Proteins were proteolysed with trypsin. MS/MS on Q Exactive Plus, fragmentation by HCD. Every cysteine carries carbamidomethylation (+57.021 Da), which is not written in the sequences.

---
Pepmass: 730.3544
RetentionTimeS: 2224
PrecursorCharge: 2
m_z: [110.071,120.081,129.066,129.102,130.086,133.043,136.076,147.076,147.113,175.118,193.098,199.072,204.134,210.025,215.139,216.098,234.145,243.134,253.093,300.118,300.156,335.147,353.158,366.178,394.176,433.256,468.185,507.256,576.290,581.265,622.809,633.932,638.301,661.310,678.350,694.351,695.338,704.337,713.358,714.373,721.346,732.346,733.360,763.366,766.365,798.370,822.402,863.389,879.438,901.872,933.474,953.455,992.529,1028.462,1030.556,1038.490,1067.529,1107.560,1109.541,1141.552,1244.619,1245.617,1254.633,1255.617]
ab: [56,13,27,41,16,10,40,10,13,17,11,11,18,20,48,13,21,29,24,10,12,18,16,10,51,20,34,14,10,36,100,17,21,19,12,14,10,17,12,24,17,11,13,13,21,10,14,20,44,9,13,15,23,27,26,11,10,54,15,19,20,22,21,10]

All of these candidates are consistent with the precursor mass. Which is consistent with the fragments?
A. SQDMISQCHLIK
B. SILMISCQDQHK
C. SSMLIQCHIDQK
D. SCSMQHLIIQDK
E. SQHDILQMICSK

E; SQHDILQMICSK. b and y ion matches: 4 for A, 1 for B, 1 for C, 1 for D and 18 for E.

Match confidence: 99%
Fragment ions: 147.113 (y1), 234.145 (y2), 394.176 (y3), 507.256 (y4), 638.301 (y5), 766.365 (y6), 879.438 (y7), 992.529 (y8), 1107.560 (y9), 1244.619 (y10), 622.809 (y10++), 216.098 (b2), 353.158 (b3), 468.185 (b4), 581.265 (b5), 694.351 (b6), 822.402 (b7), 953.455 (b8), 129.102 (y1-H2O), 130.086 (y1-NH3), 199.072 (b2-NH3), 335.147 (b3-H2O), 721.346 (precursor-H2O++), 253.093 (internal HD), 366.178 (internal HDI), 110.071 (imm(H)), 133.043 (imm(C(cam))), 1245.617 (y10 M+1)